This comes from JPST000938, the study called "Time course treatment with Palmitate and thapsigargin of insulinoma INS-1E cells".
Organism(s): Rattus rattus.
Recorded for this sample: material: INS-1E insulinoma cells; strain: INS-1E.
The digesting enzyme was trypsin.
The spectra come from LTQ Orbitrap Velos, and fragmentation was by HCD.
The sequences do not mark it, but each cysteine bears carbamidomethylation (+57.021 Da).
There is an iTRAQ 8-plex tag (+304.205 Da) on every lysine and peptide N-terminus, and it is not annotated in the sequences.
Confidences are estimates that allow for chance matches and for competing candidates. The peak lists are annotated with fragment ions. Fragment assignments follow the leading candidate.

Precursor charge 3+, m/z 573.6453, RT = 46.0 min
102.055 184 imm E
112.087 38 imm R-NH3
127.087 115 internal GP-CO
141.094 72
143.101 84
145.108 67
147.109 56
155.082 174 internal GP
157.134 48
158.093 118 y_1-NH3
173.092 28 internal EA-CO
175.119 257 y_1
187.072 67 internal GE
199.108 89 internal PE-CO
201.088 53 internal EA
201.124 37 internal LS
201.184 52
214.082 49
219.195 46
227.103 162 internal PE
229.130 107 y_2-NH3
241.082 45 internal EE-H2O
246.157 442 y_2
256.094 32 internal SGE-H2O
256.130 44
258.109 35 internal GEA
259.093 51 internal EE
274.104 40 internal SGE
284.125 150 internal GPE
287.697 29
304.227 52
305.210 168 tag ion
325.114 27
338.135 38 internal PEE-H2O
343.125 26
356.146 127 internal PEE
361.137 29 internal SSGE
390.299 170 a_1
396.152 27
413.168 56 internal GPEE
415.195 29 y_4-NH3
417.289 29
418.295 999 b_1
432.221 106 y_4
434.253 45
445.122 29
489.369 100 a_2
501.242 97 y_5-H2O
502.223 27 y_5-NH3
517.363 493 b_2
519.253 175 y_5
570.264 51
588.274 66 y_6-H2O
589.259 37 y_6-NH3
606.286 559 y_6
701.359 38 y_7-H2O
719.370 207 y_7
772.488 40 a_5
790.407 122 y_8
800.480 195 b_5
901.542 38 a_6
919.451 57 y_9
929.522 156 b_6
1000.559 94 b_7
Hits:
#1 LVGPEEALSSGEAR: 99%
Modifications: only the fixed ones | Mass error: -0.7 ppm | Cleavages seen: 10 of 13 | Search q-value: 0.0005 | Order not fixed by the main ion series: G3-E5, G11-E12